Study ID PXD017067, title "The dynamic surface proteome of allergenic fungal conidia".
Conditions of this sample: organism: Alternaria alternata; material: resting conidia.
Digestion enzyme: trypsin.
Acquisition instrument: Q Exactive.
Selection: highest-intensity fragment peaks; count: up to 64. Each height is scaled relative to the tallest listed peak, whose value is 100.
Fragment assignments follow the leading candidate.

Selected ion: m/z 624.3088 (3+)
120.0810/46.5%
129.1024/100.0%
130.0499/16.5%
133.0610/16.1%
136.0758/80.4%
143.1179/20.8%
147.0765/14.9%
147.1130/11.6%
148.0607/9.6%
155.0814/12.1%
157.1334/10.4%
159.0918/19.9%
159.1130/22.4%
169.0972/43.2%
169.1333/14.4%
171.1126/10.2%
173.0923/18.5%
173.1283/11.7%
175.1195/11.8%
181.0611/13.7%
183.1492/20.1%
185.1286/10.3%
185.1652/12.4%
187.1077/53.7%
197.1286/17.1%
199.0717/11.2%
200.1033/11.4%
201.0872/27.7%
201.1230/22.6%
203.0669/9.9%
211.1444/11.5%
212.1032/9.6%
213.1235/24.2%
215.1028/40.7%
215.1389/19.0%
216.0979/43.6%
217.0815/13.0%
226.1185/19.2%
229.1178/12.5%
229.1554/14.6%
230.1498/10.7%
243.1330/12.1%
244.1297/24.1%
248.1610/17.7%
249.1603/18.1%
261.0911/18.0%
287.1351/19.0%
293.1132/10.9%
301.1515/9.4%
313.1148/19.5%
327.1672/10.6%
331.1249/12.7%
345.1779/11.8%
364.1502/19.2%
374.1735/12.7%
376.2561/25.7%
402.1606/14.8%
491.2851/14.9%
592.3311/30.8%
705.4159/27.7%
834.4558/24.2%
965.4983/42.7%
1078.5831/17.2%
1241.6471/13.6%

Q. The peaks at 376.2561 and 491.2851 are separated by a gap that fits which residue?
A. A gap of 115.0290 fits aspartate (D), residue mass 115.0269.

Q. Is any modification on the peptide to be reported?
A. No modifications to list.

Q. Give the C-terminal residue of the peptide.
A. Residue: lysine (K).

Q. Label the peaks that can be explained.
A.
147.1130,y1 +K
248.1610,y2 +T
376.2561,y3 +K
491.2851,y4 +D
592.3311,y5 +T
705.4159,y6 +L
834.4558,y7 +E
965.4983,y8 +M
1078.5831,y9 +I
1241.6471,y10 +Y
215.1028,b2 +VD
129.1024,y1-H2O
230.1498,y2-H2O
187.1077,a2
287.1351,internal-SQA
313.1148,internal-DSQ-H2O
327.1672,internal-TDK-H2O
331.1249,internal-DSQ
345.1779,internal-TDK
364.1502,internal-AEY
374.1735,internal-IME
402.1606,internal-DSQA
136.0758,immonium Y

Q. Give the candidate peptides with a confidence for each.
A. VDSQAEYIMELTDKTK (confidence 0.99)

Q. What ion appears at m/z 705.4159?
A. What appears at m/z 705.4159 is y6, namely the last 6 residues (LTDKTK), charge 1+.

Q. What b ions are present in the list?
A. b2.